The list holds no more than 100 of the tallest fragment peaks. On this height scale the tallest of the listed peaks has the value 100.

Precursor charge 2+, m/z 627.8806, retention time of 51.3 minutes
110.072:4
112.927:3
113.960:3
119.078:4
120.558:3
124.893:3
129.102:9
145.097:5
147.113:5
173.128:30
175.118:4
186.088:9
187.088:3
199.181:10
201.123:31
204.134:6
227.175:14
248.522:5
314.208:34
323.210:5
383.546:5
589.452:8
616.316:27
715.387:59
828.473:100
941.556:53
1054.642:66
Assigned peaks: y1+ = 175.12, y5+ = 616.32, y6+ = 715.39, y7+ = 828.47, y8+ = 941.56, y9+ = 1054.64, b2+ = 201.12, b3+ = 314.21, a2+ = 173.13, internal NA = 186.09, internal LI-CO = 199.18, internal LI = 227.18
Interpretation: TVLILVNAQQR, firm, 99%
PTMs: none
Chemical formula: C55H99N17O16
Precursor error: +0.9 ppm
Share of listed intensity explained: 86%
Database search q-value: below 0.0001
Precursor neutral mass: 1253.747 Da
Residues whose order the peaks leave open: T1-V2, N7-Q10

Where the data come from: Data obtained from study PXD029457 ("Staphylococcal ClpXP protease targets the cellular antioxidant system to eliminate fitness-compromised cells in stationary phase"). The sample was sourced from Staphylococcus aureus. Proteins were digested with trypsin. Analysis was carried out on Orbitrap Fusion Lumos.